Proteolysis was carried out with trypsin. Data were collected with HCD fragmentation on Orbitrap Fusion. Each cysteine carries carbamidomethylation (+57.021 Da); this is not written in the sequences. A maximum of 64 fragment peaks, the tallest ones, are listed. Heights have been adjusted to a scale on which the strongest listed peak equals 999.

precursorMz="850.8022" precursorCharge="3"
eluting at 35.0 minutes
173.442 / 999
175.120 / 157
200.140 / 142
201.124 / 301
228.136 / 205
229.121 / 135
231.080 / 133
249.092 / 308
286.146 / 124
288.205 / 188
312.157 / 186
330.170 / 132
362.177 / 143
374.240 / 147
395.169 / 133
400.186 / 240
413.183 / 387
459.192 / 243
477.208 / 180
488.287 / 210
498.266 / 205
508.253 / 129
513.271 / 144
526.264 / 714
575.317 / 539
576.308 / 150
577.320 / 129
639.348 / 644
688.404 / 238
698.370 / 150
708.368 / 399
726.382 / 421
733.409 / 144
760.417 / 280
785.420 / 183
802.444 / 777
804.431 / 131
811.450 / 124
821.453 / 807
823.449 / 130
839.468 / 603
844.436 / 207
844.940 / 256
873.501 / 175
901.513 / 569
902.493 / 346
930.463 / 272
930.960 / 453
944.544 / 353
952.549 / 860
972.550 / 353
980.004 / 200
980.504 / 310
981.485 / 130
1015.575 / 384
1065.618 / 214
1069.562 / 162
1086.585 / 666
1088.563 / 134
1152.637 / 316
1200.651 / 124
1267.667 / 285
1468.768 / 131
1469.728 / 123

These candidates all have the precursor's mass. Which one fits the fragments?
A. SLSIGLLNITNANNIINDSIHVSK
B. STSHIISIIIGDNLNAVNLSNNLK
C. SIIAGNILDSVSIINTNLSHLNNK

The peptide is STSHIISIIIGDNLNAVNLSNNLK (B). The b and y ions that match come to 2 for A, 15 for B and 3 for C.

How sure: 0.99
Peaks accounted for:
200.140,int NL-CO
201.124,int IS
228.136,int NL
374.240,y3
395.169,b4-H2O
400.186,int IGDN
413.183,b4
488.287,y4
498.266,a5
508.253,b5-H2O
526.264,b5
575.317,y5
639.348,b6
688.404,y6
708.368,b7-H2O
726.382,b7
785.420,y7-NH3
802.444,y7
821.453,b8-H2O
839.468,b8
901.513,y8
952.549,b9
972.550,y9
1065.618,b10
1069.562,y10-NH3
1086.585,y10